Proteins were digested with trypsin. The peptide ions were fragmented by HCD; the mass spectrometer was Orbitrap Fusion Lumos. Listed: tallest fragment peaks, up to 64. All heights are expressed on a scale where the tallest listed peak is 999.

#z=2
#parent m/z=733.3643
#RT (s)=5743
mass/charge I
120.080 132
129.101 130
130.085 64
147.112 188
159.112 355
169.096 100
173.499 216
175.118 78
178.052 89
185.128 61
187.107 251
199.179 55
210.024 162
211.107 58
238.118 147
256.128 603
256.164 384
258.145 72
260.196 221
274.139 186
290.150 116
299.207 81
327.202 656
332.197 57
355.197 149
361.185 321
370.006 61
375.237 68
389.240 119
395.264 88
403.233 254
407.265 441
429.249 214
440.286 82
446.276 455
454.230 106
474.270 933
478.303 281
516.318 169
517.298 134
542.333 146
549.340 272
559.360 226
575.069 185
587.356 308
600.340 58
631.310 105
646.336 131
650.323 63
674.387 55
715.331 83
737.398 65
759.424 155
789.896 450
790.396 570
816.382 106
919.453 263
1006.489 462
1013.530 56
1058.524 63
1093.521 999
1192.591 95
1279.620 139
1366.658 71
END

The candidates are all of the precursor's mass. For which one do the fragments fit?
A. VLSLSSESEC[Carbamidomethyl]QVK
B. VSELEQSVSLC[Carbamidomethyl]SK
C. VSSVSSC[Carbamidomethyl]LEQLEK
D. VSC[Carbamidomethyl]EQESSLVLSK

Choose C, VSSVSSC[Carbamidomethyl]LEQLEK.

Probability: 99%
Fragment matches: y9 = 1093.521 | b3-H2O = 256.128 | y8 = 1006.489 | a2 = 159.112 | y7 = 919.453 | b2 = 187.107 | y1 = 147.112 | b3 = 274.139 | y6 = 759.424 | b4-H2O = 355.197 | y11 = 1279.620 | y4 = 517.298 | y5 = 646.336 | y1-H2O = 129.101 | y3 = 389.240 | y11-H2O 2+ = 631.310 | b2-H2O = 169.096 | y10 = 1192.591 | y2-H2O = 258.145 | y12 = 1366.658 | y1-NH3 = 130.085